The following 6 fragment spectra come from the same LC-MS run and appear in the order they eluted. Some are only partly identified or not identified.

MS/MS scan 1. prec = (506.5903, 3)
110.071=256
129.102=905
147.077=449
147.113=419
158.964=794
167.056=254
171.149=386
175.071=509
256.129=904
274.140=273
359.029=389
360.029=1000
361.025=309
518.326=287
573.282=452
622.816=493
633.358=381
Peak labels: 147.113 y1 +K | 518.326 y5 | 633.358 y6 +N(+0.98) | 573.282 y11++ | 622.816 y12++ +V | 175.071 b2 +SS | 274.140 b3 +V | 129.102 y1-H2O | 256.129 b3-H2O | 147.077 a2 | 110.071 Imm-H
Match: SSVVSNSSHN(+0.98)GVSKK
Estimated probability: 90%
Alternatives: none close
Bonds covered: 6 of 14; Order not fixed by the main ion series: S5-H9, G11-K14

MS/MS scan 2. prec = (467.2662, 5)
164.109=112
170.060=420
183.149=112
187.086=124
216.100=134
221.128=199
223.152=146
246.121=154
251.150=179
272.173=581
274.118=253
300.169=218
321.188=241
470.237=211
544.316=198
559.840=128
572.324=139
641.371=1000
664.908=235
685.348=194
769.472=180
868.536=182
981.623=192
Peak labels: 272.173 y2 +PR | 544.316 y5 +GSK | 641.371 y6 +P | 321.188 y6++ | 769.472 y7 +K | 868.536 y8 +V | 981.623 y9 +L | 559.840 y10++ +H | 664.908 y12++ +PI | 300.169 b2 +WI | 470.237 b4-H2O | 223.152 int IH-CO | 246.121 int SW-CO | 251.150 int IH | 274.118 int SW
Match: WITSLSWEPIHLVKPGSKPR at M+1
Estimated probability: 90%
Alternatives: none close
Bonds covered: 9 of 19; Order not fixed by the main ion series: W1-I2, T3-E8, P9-I10, G16-K18, P19-R20

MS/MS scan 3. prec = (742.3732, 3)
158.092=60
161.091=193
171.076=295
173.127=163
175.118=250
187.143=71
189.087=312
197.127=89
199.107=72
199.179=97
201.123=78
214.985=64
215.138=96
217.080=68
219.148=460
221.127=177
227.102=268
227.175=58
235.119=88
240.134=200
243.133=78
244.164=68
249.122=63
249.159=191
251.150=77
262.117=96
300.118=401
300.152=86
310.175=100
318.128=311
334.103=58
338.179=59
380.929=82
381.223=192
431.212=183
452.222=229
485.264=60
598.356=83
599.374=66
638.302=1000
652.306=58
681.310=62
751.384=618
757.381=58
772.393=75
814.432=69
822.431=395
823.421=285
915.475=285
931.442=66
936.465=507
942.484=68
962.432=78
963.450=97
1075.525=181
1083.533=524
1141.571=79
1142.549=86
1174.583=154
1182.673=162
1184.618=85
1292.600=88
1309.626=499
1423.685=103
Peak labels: 175.118 y1 +R | 338.179 y2 +Y | 452.222 y3 +N | 638.302 y4 +W | 751.384 y5 +I | 822.431 y6 +A | 936.465 y7 +N | 1083.533 y8 +F | 1309.626 y10 +PE | 189.087 b2 +TS | 318.128 b3 +E | 431.212 b4 +L | 915.475 b8 | 1141.571 b10 +PE | 158.092 y1-NH3 | 1292.600 y10-NH3 | 171.076 b2-H2O | 300.118 b3-H2O | 161.091 a2 | 199.107 int PE-CO | 199.179 int LL-CO | 215.138 int EL-CO | 217.080 int SE | 227.102 int PE | 227.175 int LL | 243.133 int EL | 262.117 int FN
Match: TSELLEKNPEFNAIWNYR at M+1
Estimated probability: 99%
Alternatives: none close
Bonds covered: 12 of 17; Order not fixed by the main ion series: T1-S2, L5-N8, P9-E10

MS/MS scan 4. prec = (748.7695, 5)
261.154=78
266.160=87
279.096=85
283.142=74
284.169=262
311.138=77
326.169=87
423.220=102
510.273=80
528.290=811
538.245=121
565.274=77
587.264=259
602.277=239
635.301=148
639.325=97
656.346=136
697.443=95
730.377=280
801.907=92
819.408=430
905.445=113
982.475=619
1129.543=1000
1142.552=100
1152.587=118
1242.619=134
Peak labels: 284.169 y2 +HK | 528.290 y4 +PF | 656.346 y5 +Q | 819.408 y6 +Y | 982.475 y7 +Y | 1129.543 y8 +F | 565.274 y8++ | 1242.619 y9 +L | 266.160 y2-H2O | 639.325 y5-NH3 | 279.096 int YD | 283.142 int FY-CO | 311.138 int FY | 326.169 int PID
Match: NVATYKPIDENNKDLIYDTSNSLFYYQPFHK at M+2
Estimated probability: 75%
Alternatives: N(+0.98)VATYKPIDENNKDLIYDTSNSLFYYQPFHK at M+1 [10%]; anything else [15%]

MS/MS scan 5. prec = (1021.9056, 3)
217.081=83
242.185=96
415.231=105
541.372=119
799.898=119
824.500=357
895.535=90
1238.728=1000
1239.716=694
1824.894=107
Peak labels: 541.372 y5 | 824.500 y7 +PW | 895.535 y8 +A | 1238.728 y11 +PVF | 217.081 b2 +SE | 799.898 b15++ | 242.185 y2-H2O | 415.231 int PVFA
Match: SELKPSLDKGDVVDDIIPVFAPWPALLK at M+1
Estimated probability: 60%
Alternatives: anything else [40%]

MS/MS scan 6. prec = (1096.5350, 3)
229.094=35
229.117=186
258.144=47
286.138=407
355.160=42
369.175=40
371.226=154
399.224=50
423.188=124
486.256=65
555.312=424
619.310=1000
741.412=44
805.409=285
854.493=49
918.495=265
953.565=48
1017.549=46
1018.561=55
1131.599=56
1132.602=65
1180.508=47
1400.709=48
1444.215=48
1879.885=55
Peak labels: 423.188 y3 +M(+15.99)EK | 619.310 y5 +PV | 805.409 y7 +SV | 918.495 y8 +I | 1017.549 y9 +V | 1132.602 y10 +N(+0.98) | 229.117 b2 +VE | 286.138 b3 +G | 399.224 b4 +I | 486.256 b5 +S | 555.312 y5-CH4SO | 741.412 y7-CH4SO | 854.493 y8-CH4SO | 953.565 y9-CH4SO | 258.144 a3 | 371.226 a4 | 1018.561 y9 isotope
Match: VEGISPEFMLEHSFFQFQN(+0.98)VISVPVM(+15.99)EK at M+2
Estimated probability: 35%
Alternatives: VEGISPEFMLEHSFFQ(+0.98)FQNVISVPVM(+15.99)EK at M+2 [25%]; VEGISPEFMLEHSFFQFQ(+0.98)NVISVPVM(+15.99)EK at M+2 [20%]; VEGISPEFMLEHSFFQFQNVISVPVM(+15.99)EK at M+3 [10%]

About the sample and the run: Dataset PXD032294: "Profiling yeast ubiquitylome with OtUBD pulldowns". This sample is of Saccharomyces cerevisiae origin. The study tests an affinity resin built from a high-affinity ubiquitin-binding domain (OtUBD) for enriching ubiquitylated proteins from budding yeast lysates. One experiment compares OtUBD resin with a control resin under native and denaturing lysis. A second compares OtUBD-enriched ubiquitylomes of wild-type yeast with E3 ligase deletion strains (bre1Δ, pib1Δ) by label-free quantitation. Experimental condition: material: whole cell lysate, affinity pulldown eluate; medium: YPD; time: mid-exponential phase. Peptides were produced with trypsin as the protease. Recorded on Q Exactive.